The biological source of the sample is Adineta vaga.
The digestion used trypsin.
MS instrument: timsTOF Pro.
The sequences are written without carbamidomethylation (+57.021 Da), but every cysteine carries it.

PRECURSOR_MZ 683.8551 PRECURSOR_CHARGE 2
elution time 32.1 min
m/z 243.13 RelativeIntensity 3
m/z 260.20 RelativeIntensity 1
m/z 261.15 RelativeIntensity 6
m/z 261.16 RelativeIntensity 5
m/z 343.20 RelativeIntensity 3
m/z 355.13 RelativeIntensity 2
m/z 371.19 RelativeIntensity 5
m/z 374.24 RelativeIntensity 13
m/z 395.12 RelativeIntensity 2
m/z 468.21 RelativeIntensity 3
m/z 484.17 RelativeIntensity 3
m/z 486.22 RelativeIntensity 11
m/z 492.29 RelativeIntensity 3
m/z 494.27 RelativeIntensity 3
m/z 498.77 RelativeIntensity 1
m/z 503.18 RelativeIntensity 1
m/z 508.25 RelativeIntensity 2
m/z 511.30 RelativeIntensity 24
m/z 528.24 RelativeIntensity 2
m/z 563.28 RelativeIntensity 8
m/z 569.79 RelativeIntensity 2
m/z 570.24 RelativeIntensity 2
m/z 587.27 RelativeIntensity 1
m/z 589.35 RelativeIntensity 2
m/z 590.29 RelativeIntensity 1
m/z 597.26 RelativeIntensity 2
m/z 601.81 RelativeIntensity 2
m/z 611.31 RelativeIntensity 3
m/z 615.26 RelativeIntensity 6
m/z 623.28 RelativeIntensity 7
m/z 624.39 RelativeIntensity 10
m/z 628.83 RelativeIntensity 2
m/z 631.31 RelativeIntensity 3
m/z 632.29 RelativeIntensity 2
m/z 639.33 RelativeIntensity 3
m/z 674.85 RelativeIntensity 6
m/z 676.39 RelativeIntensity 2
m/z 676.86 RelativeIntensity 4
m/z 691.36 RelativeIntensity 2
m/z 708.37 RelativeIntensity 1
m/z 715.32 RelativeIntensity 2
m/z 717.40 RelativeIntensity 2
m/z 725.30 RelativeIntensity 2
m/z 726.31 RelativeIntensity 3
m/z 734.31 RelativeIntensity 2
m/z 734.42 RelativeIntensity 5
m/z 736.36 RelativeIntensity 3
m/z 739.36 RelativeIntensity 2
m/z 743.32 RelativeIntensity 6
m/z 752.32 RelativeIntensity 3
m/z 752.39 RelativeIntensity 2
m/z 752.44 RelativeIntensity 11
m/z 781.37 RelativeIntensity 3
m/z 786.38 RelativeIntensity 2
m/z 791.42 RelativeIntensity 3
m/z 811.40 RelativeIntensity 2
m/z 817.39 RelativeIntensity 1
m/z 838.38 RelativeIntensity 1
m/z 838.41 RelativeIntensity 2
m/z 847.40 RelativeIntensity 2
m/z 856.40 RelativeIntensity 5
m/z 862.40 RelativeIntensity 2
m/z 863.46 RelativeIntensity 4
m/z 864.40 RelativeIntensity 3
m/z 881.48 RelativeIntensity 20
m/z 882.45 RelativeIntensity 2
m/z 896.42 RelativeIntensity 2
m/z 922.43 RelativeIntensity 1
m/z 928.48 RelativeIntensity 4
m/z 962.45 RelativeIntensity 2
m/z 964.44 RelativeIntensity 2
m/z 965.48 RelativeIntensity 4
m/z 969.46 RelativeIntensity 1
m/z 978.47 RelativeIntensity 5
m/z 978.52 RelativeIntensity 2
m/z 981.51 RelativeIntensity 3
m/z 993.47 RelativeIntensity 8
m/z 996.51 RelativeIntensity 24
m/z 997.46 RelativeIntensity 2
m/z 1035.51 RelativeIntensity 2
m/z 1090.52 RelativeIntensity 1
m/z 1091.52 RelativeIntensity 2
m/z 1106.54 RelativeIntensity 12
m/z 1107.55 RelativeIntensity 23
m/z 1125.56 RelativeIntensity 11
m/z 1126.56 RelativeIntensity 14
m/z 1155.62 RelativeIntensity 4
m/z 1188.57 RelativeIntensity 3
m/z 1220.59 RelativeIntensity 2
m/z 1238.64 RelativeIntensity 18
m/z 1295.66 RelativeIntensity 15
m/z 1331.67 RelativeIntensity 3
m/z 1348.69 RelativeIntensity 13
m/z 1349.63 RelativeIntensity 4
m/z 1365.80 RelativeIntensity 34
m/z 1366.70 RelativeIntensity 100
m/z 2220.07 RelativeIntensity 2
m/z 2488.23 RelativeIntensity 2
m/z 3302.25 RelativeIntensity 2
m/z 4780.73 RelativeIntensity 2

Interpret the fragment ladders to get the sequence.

The precursor sits at m/z 683.8551 with charge 2+, so the neutral mass is 1365.696 Da.

The y ladder begins at 19.018 (water plus a proton) and is read from the C-terminus:
y2 261.15: +242.13 = possibly E + L/I, or K + N (order not shown)
y3 374.24: +113.09 = L/I
y4 511.30: +137.06 = H
y5 624.39: +113.09 = L/I
y6 752.44: +128.05 = Q
y7 881.48: +129.04 = E
y8 996.51: +115.03 = D
y9 1125.56: +129.05 = E
y10 1238.64: +113.08 = L/I
y11 1295.66: +57.02 = G
Taking the last y ion from MH+ leaves 71.04 = A

b ions, from the N-terminus, starting at a proton (1.007):
b(n) 371.19: +370.18 = a gap, left open
b(n) 486.22: +115.03 = D
b(n) 615.26: +129.04 = E
b(n) 743.32: +128.06 = Q
b(n) 856.40: +113.08 = L/I
b(n) 993.47: +137.07 = H
b(n) 1106.54: +113.07 = L/I
b(n) 1220.59: +114.05 = N
The last b ion falls 128.10 short of MH+ minus water, which corresponds to K

So the match is AGLEDEQLHLNK, and its mass works out to 1365.689 Da. The ladders do not distinguish L from I.

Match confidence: almost certain, 99%
Fragment annotation:
- 261.15: y(2)
- 374.24: y(3)
- 511.30: y(4)
- 624.39: y(5)
- 752.44: y(6)
- 881.48: y(7)
- 996.51: y(8)
- 1125.56: y(9)
- 563.28: y(9)(2+)
- 1238.64: y(10)
- 1295.66: y(11)
- 371.19: b(4)
- 486.22: b(5)
- 615.26: b(6)
- 743.32: b(7)
- 856.40: b(8)
- 993.47: b(9)
- 1106.54: b(10)
- 1220.59: b(11)
- 494.27: y(4)-NH3
- 863.46: y(7)-H2O
- 978.52: y(8)-H2O
- 1107.55: y(9)-H2O
- 611.31: y(10)-NH3(2+)
- 639.33: y(11)-H2O(2+)
- 468.21: b(5)-H2O
- 597.26: b(6)-H2O
- 725.30: b(7)-H2O
- 726.31: b(7)-NH3
- 838.38: b(8)-H2O
- 343.20: a(4)
- 587.27: a(6)
- 715.32: a(7)
- 674.85: precursor-H2O(2+)
- 1366.70: precursor
- 243.13: int(LE)
- 508.25: int(EQLH)
- 1126.56: y(9) isotope